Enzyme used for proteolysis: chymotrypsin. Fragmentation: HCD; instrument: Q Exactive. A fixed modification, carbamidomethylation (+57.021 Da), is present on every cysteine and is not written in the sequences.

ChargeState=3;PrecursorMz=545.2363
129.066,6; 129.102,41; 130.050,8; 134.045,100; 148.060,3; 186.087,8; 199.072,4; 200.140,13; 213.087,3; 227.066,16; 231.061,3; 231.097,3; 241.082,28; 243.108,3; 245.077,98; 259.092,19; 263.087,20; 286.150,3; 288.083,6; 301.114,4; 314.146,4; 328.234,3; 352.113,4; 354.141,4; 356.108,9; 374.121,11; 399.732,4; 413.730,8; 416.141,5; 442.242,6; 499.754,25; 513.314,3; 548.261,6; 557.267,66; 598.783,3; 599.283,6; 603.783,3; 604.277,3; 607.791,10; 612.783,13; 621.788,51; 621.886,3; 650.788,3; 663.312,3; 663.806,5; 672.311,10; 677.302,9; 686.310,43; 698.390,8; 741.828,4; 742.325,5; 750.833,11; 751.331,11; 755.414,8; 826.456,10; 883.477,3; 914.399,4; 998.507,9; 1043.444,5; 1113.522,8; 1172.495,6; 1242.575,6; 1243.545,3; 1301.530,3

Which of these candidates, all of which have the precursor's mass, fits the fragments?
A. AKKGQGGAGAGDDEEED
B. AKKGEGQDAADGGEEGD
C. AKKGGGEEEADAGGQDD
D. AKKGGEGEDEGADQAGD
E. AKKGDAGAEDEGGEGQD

A. Totals of matched b and y ions: 19 for A, 4 for B, 4 for C, 4 for D and 4 for E.

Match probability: 99%
Fragment assignments:
134.045,y1
245.077,y2-H2O
557.267,b13²⁺
621.788,b14²⁺
686.310,b15²⁺
241.082,int. EE-H2O
499.754,b12²⁺
263.087,y2
259.092,int. EE
200.140,b2
612.783,b14-H2O²⁺
751.331,b16²⁺ 13C
750.833,b16²⁺
374.121,y3-H2O
826.456,b10
677.302,b15-H2O²⁺
998.507,b12
413.730,b10²⁺
755.414,b9
698.390,b8
186.087,int. GQ
1113.522,b13
548.261,b13-H2O²⁺
442.242,b11²⁺
129.066,int. GA
1242.575,b14
288.083,int. GDD
742.325,b16-NH3²⁺
301.114,int. GAGD
741.828,b16-H2O²⁺
314.146,int. QGGA
513.314,b5
328.234,b3
883.477,b11
231.061,int. DD
231.097,int. EE-CO
243.108,int. GQG